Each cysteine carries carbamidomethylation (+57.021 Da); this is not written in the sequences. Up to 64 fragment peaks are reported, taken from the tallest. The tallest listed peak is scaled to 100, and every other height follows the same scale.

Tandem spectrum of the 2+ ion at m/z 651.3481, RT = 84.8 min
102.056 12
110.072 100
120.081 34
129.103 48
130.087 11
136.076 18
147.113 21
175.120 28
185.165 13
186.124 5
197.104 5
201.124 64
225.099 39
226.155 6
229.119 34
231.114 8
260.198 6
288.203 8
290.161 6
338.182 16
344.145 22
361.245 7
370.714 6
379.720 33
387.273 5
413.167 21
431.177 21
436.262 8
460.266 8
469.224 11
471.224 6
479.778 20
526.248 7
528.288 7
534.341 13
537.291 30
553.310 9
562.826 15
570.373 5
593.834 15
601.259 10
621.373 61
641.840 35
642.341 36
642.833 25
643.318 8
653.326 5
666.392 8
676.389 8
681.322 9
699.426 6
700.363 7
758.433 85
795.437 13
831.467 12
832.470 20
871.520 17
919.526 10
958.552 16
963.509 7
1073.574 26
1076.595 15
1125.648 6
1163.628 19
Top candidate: DLDSLHSFVLR
Confidence: high, 99%
Chemical formula: C58H92N16O18; Theoretical neutral mass: 1300.6776 Da; Mass error: +3.1 ppm; Explained intensity: 62%; Backbone bonds with an ion: 10 of 10; Protein match: Thioredoxin domain-containing protein 5 (Txndc5, Q91W90); Position in protein: 401-411; Order not shown by the fragments: none
Peak annotations:
ion	m/z
y1	175.120
y2	288.203
y3	387.273
y4	534.341
y5	621.373
y6	758.433
y6++	379.720
y7	871.520
y7++	436.262
y8	958.552
y8++	479.778
y9	1073.574
y9++	537.291
y10++	593.834
b2	229.119
b3	344.145
b4	431.177
b6	681.322
y6-H2O++	370.714
y9-H2O++	528.288
b4-H2O	413.167
b5-H2O	526.248
a2	201.124
a6	653.326
precursor-H2O++	642.341
precursor-NH3++	642.833
imm H	110.072
imm F	120.081
Probable second peptide in the scan: HSLMPMLETLK (2+), giving y1 147.113, b2 225.099, y2 260.198, b3 338.182, y3 361.245, b4 469.224, y7 831.467

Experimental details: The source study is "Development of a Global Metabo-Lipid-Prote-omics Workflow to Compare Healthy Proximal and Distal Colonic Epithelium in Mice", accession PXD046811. Biological source: Mus musculus. Sample conditions: genotype: wild type; health: healthy. The sample was digested using trypsin. Which instrument and fragmentation? Q Exactive HF-X and HCD.